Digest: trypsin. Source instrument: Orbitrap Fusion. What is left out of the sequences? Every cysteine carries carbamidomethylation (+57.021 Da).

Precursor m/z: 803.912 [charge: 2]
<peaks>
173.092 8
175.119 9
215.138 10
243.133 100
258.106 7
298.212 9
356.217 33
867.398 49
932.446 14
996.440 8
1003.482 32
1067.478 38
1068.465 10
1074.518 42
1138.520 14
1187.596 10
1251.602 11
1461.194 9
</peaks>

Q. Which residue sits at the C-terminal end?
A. R = arginine.

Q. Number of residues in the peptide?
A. It has 14 residues.

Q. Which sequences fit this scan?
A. LEILAAEPDM(ox)YVAR
Probability correct: 0.99

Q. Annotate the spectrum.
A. 175.119: y1 +R | 867.398: y7 | 996.440: y8 +E | 1067.478: y9 +A | 1138.520: y10 +A | 1251.602: y11 +L | 243.133: b2 +LE | 356.217: b3 +I | 932.446: y8-CH4SO | 1003.482: y9-CH4SO | 1074.518: y10-CH4SO | 1187.596: y11-CH4SO | 215.138: a2 | 298.212: internal-ILA

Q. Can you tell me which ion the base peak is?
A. The identity of the m/z 243.133 peak is b2: the first 2 residues (LE), charge 1+.

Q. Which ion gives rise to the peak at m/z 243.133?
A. What appears at m/z 243.133 is b2, namely the first 2 residues (LE), charge 1+.